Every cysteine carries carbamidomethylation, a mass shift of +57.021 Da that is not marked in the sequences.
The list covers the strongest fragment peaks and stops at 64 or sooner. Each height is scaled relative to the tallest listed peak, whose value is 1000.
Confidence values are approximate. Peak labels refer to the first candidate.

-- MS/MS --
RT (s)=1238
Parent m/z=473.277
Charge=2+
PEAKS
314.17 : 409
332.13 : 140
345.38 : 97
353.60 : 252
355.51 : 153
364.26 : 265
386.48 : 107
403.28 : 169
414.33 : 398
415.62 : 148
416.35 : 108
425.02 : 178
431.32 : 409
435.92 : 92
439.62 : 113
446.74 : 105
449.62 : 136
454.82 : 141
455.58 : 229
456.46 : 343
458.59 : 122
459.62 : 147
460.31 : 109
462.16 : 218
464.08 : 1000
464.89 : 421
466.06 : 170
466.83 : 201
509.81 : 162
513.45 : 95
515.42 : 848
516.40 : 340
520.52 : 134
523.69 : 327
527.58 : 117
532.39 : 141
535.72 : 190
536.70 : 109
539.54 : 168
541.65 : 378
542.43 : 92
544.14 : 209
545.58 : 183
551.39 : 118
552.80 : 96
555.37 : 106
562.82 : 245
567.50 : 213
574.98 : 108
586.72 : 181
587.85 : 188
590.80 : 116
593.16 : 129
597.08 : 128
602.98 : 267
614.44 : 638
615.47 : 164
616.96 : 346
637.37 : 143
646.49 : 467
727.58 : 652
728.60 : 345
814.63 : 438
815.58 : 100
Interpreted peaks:
- 414.33: y4
- 515.42: y5
- 614.44: y6
- 727.58: y7
- 814.63: y8
- 431.32: b4
- 532.39: b5
- 314.17: b3-18
- 464.08: parent-18^2+
- 516.40: y5 isotope
- 615.47: y6 isotope
- 728.60: y7 isotope
- 815.58: y8 isotope
Interpretation: MSLVTAPVK
Probability: 99%
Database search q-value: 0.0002; Protein's organism: Rattus norvegicus; Neutral mass: 944.539 Da; Order not shown by the fragments: A6-K9

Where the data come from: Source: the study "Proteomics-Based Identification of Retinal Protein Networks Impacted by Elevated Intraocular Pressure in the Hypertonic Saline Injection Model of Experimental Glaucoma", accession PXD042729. The sample material stems from Rattus norvegicus. Sample conditions: strain: Brown Norway; material: retina. Protease: trypsin. The mass spectrometer used for acquisition was LTQ Orbitrap Velos. Low-resolution MS/MS; allow 0.5 m/z on fragment masses.